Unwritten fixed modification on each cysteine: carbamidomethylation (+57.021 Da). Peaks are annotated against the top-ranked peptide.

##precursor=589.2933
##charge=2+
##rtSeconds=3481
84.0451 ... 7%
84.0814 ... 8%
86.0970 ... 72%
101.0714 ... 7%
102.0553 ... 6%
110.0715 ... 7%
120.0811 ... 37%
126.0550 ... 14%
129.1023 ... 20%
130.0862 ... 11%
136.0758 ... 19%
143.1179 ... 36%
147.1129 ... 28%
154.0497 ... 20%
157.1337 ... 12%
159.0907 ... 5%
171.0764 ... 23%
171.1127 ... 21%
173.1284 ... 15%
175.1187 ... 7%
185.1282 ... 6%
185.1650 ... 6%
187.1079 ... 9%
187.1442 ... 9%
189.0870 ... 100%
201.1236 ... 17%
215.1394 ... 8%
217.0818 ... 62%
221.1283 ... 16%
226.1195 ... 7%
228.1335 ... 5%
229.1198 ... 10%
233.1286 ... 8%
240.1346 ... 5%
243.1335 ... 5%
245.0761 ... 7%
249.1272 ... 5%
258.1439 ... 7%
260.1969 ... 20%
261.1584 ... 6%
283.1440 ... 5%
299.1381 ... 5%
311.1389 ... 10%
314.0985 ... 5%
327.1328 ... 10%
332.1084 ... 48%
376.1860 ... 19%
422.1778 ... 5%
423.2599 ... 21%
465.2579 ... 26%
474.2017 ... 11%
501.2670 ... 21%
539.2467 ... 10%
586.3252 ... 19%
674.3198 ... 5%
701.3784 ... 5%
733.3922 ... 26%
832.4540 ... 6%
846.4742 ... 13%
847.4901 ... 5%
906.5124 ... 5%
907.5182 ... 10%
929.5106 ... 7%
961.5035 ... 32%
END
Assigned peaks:
147.1129	y1 +K
260.1969	y2 +L
423.2599	y3 +Y
586.3252	y4 +Y
733.3922	y5 +F
846.4742	y6 +L
961.5035	y7 +D
217.0818	b2 +SE
332.1084	b3 +D
129.1023	y1-H2O
130.0862	y1-NH3
314.0985	b3-H2O
189.0870	a2
201.1236	internal-DL-CO
229.1198	internal-DL
245.0761	internal-ED
261.1584	internal-LF
283.1440	internal-FY-CO
299.1381	internal-YY-CO
311.1389	internal-FY
327.1328	internal-YY
376.1860	internal-DLF
474.2017	internal-FYY
539.2467	internal-DLFY
84.0451	imm. E-H2O
84.0814	imm. K-NH3
86.0970	imm. L/I
102.0553	imm. E
120.0811	imm. F
136.0758	imm. Y
Peptide: SEDLFYYLK
Estimated confidence: 0.99
Alternative assignments: none in contention
PTMs: none | Chemical formula: C57H80N10O17 | Error: +1.5 ppm | Backbone bonds with an ion: 7 of 8 | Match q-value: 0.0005 | Protein: PWWP domain-containing protein (PSYICH_LOCUS14805, A0A9P0GLU6) | Location: 49-57 | Species: Psylliodes chrysocephalus | Observed mass: 1176.572 Da

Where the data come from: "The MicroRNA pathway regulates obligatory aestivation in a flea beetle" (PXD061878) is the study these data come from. Derived from Psylliodes chrysocephalus. Conditions of this sample: material: whole body, adult females (pool of 4). Enzyme used for proteolysis: trypsin. Precursors were fragmented using HCD; instrument: Q Exactive.